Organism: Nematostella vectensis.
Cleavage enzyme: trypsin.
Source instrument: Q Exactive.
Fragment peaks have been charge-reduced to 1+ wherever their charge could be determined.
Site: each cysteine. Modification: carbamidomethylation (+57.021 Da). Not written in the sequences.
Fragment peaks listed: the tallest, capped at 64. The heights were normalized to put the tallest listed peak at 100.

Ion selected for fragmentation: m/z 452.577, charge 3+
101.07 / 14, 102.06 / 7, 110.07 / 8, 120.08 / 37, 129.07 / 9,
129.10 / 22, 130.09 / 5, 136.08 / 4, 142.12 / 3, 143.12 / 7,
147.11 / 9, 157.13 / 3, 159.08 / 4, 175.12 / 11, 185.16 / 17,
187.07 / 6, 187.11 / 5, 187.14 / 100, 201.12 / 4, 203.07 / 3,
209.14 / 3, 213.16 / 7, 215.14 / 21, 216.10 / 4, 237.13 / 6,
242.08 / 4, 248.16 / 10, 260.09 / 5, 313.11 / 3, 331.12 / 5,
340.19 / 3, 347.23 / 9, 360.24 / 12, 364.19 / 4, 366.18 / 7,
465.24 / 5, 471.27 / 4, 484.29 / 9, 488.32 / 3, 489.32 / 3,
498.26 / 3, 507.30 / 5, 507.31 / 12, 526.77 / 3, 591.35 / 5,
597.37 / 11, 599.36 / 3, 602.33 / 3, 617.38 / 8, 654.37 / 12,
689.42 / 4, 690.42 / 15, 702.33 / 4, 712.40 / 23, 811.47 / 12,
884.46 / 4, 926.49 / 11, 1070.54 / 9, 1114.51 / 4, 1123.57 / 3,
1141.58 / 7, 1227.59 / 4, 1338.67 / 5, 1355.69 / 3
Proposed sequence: TLAGSDVDIHVTK
Confidence: 0.99
Modifications: none | Chemical formula: C58H98N16O21 | Calculated mass: 1354.7092 Da | Explained intensity: 60% | Organism: Nematostella vectensis | Residues whose order the peaks leave open: T1-L2, G4-S5
Fragment annotation:
mz,ion
147.11,y1
248.16,y2
347.23,y3
484.29,y4
597.37,y5
712.40,y6
811.47,y7
926.49,y8
1070.54,y10
1141.58,y11
215.14,b2
129.10,y1-H2O
130.09,y1-NH3
498.26,y9-H2O²⁺
526.77,y10-H2O²⁺
1123.57,y11-H2O
187.14,a2
101.07,int AG-CO
129.07,int AG
201.12,int VT
203.07,int SD
209.14,int HV-CO
216.10,int AGS
237.13,int HV
242.08,int GSD-H2O
260.09,int GSD
331.12,int AGSD
366.18,int DIH
465.24,int VDIH
110.07,imm. H